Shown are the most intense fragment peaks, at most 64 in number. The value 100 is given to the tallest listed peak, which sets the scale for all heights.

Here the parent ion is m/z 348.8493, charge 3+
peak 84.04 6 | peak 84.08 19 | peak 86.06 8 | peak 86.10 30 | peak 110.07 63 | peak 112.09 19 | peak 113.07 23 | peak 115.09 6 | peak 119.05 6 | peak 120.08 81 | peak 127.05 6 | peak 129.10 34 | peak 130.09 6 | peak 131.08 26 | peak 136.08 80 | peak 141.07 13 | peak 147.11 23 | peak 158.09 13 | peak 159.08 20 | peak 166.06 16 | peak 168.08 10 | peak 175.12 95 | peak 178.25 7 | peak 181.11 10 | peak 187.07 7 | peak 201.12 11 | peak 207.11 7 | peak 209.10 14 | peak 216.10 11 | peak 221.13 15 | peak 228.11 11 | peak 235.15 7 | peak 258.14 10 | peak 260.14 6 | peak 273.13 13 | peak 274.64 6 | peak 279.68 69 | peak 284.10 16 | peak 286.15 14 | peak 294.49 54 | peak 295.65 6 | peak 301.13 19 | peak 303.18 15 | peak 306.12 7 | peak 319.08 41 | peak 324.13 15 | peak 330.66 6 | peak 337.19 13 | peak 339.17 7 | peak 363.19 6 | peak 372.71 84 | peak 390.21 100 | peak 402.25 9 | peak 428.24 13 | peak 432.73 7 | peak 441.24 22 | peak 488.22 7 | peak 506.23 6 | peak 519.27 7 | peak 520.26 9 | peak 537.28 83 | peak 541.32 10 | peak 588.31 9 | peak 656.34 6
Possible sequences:
* YHADLNRR (confidence 0.99)
Modifications: none
Molecular formula: C44H69N17O13
Precursor error: -0.0 ppm
Backbone bonds with an ion: 5 of 7
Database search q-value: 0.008
Order taken from the database: L5-R7
Peak labels:
immonium L/I: 86.10
immonium H: 110.07
immonium R-NH3: 112.09
immonium Y: 136.08
y1-NH3: 158.09
y1: 175.12
a2: 273.13
y4^2: 279.68
y7^3: 294.49
b2: 301.13
int HAD: 324.13
y5^2: 337.19
y6^2: 372.71
y3-NH3: 428.24
y7-NH3^2: 432.73
y7^2: 441.24
y4-NH3: 541.32
y5-NH3: 656.34

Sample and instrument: Yeast (Saccharomyces cerevisiae) strains expressing HA-tagged Tom40 or a Tom40-18 variant were compared with a pdr5-deletion strain carrying the empty p426-ADH vector, four replicates each. The design likely probes proteins associated with the mitochondrial outer membrane translocase Tom40. Conditions of this sample: organism: Saccharomyces cerevisiae. Digestion enzyme: trypsin. The fragments were produced by HCD.